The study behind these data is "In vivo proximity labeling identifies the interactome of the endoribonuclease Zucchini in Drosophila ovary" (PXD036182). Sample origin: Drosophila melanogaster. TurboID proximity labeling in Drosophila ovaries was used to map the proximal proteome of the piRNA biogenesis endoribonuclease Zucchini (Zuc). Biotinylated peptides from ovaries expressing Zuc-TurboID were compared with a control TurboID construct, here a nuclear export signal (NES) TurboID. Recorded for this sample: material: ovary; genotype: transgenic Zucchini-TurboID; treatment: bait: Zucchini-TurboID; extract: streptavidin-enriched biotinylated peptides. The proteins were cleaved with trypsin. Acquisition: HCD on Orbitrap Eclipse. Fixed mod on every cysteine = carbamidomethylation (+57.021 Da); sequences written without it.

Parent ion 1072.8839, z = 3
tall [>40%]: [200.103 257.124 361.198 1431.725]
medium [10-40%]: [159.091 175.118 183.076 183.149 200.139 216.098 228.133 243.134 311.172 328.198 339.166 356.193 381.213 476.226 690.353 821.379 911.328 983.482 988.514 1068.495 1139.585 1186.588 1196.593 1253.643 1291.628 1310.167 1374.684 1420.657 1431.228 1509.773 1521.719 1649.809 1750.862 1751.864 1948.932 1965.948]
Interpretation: AQGVLENLDVLVSQTKTESSEGLQTIDWR [very high, 99%]
PTMs: none
Molecular formula: C138H226N38O50
Calculated mass: 3215.6310 Da
Precursor mass error: -0.4 ppm
Explained intensity: 86%
Cleavages seen: 17 of 28
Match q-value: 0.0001
Protein match: Signal recognition particle subunit SRP68 (Srp68, Q9VSS2)
Neutral mass: 3215.630 Da
Annotated peaks: 361.198 y2, 200.103 b2, 1431.725 y25++ iso1, 257.124 b3, 1521.719 y13, 1965.948 y17, 1291.628 y11, 1420.657 y12, 328.198 a4, 988.514 y8, 175.118 y1, 690.353 y5, 1196.593 y21++, 1431.228 y25++, 1751.864 y15 iso1, 183.076 b2-NH3, 1649.809 y14, 356.193 b4, 1374.684 y24++, 159.091 immonium W, 216.098 internal-SQ, 228.133 internal-NL, 1750.862 y15, 476.226 y3, 1948.932 y17-NH3, 1310.167 y23++, 243.134 internal-LE, 983.482 y17++, 1186.588 y10-H2O, 339.166 b4-NH3, 200.139 internal-NL-CO